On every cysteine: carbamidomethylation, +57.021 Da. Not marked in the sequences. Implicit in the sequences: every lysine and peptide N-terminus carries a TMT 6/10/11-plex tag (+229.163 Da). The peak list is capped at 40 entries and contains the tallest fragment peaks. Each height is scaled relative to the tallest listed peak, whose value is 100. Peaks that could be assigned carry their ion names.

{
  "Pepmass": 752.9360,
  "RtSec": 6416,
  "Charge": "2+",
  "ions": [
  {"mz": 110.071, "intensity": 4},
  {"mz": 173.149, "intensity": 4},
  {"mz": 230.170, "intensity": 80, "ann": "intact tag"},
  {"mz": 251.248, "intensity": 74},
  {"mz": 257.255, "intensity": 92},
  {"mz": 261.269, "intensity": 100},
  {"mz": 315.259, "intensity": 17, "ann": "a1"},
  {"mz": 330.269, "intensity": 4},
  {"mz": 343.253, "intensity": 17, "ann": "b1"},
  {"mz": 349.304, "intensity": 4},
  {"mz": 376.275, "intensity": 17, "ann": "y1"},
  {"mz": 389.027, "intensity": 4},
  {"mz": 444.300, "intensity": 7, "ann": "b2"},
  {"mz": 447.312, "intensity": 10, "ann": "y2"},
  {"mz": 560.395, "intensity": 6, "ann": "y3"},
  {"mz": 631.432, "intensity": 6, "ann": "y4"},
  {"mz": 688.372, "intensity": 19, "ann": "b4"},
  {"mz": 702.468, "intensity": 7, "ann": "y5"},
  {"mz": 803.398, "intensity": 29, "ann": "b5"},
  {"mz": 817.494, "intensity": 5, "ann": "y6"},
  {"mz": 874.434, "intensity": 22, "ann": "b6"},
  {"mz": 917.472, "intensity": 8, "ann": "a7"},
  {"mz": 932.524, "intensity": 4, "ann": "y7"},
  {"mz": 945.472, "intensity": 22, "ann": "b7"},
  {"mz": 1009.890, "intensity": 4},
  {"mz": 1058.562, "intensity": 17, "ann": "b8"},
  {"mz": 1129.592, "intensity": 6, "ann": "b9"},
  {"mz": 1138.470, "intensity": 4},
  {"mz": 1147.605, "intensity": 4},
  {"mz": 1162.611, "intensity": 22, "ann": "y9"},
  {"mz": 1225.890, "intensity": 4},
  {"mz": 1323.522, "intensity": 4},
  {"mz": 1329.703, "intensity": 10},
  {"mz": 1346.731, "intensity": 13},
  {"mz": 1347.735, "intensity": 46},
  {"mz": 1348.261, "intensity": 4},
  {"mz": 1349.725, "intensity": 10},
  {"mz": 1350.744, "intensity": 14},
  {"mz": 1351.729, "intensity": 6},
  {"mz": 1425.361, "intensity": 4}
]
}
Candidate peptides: {"ITEDDAALAK": "very high, 99%"}
Modifications: only the fixed ones
Formula: C60[13C]8H115N13[15N]2O22
Monoisotopic mass: 1503.8550 Da
Precursor error: +1.6 ppm
Cleavages seen: 9 of 9
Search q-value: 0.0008
From protein: Lethal(2) giant larvae protein (MGAL_10B072131, A0A8B6C4P6)
Position in protein: 762-771
Protein's organism: Mytilus galloprovincialis
Precursor neutral mass: 1503.857 Da

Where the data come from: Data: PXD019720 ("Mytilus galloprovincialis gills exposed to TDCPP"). The biological material was derived from Mytilus galloprovincialis. Sample conditions: run type: fraction series; material: gills; mixed conditions: control, solvent control (acetone) and TDCPP 10 µg/L at 7 and 28 days; extract: high pH reversed-phase peptide fraction; fraction: fraction 3. Enzyme: trypsin. Measurements were performed with LTQ Orbitrap Elite as the instrument.